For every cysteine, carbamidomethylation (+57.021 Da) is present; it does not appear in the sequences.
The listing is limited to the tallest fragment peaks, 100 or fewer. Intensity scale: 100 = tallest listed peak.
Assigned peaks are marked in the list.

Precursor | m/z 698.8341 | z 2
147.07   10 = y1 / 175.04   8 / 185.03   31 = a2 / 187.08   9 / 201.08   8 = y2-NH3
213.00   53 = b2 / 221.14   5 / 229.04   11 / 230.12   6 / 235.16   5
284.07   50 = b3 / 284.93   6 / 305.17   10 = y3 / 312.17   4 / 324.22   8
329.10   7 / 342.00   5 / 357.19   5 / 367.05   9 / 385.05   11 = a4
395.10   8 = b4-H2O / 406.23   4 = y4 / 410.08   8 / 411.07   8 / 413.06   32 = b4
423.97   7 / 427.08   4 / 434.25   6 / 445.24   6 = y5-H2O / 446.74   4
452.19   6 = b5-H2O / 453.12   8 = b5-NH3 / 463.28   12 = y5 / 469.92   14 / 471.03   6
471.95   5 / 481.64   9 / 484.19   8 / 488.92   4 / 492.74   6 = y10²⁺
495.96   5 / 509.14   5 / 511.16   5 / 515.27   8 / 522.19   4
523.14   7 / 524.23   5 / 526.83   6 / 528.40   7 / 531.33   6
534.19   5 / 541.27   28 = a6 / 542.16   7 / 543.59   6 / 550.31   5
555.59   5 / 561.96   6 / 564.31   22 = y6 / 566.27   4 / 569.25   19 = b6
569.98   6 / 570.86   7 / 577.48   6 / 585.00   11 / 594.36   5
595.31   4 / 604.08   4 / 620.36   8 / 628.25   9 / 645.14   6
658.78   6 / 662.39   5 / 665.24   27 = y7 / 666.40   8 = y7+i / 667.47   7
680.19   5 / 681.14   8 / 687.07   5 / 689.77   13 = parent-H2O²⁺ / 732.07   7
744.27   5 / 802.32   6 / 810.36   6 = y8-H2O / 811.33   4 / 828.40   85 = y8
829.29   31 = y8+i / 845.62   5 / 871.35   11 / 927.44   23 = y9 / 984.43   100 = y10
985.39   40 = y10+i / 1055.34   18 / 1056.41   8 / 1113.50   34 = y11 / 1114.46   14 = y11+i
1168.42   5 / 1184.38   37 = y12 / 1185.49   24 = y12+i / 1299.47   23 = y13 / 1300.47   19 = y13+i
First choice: PDAEGVYTTGTSAK, probability 99%
Modified residues: none
Formula: C59H93N15O24
Monoisotopic mass: 1395.6518 Da
Bonds covered: 12 of 13
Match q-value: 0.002
Protein match: Uncharacterized protein (HMPREF0389_00797, D6GQ22)
Organism: Filifactor alocis
Specificity: one end was not made by the enzyme
Order not fixed by the main ion series: S12-A13

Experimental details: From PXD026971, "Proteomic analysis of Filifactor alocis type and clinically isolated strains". The sample is from Filifactor alocis. The sample: material: cells; medium: fastidious anaerobe agar; time: 3 days; extract: tryptic digest (PreOmics iST). Proteolysis: trypsin. Precursors were fragmented using HCD; instrument: Orbitrap Fusion. The fragment scans are low resolution (about ±0.5 m/z).